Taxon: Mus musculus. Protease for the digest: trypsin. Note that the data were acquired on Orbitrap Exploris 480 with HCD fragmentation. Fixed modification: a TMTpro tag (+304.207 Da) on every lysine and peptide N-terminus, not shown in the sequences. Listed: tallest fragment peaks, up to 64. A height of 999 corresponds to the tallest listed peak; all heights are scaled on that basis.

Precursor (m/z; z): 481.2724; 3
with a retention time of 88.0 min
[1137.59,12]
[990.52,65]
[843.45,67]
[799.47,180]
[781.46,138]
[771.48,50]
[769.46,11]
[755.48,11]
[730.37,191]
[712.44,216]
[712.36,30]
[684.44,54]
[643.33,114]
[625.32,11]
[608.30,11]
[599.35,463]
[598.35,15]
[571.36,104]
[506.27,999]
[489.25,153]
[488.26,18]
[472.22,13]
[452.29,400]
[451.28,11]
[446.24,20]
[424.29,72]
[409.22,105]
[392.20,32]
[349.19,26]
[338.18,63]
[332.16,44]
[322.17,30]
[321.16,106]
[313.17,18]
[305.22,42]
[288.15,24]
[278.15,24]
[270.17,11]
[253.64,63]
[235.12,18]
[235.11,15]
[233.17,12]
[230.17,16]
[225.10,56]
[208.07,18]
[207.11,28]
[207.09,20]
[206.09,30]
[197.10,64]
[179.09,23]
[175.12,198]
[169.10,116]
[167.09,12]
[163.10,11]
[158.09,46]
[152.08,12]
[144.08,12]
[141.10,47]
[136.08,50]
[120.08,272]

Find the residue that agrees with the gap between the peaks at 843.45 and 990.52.
The residue matching the gap of 147.07 is phenylalanine (F), residue mass 147.07.

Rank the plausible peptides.
FFLSHPAYR
Chance of being right: 99%
Next best: n/a

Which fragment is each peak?
120.08: immonium F, 136.08: immonium Y, 141.10: int. PA-CO, 158.09: y1-NH3+, 169.10: int. PA, 175.12: y1+, 197.10: int. SH-CO, 207.09: int. SH-H2O, 207.11: int. AY-CO, 225.10: int. SH, 235.11: int. AY, 235.12: int. HP, 253.64: y4++, 305.22: tag ion, 321.16: y2-NH3+, 322.17: y5++, 332.16: int. PAY, 338.18: y2+, 392.20: y3-NH3+, 409.22: y3+, 424.29: a1+, 452.29: b1+, 488.26: y4-H2O+, 489.25: y4-NH3+, 506.27: y4+, 571.36: a2+, 599.35: b2+, 643.33: y5+, 684.44: a3+, 712.36: y6-H2O+, 712.44: b3+, 730.37: y6+, 771.48: a4+, 781.46: b4-H2O+, 799.47: b4+, 843.45: y7+, 990.52: y8+

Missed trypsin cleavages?
Missed cleavages: none.

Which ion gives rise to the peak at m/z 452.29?
m/z 452.29 represents b1+, namely the first residue (F), charge 1+.

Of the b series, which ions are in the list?
b1, b2, b3 and b4.

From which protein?
Dynamin-2 (Dnm2, P39054), residues 258 to 266; number of other genes with the same peptide: 1.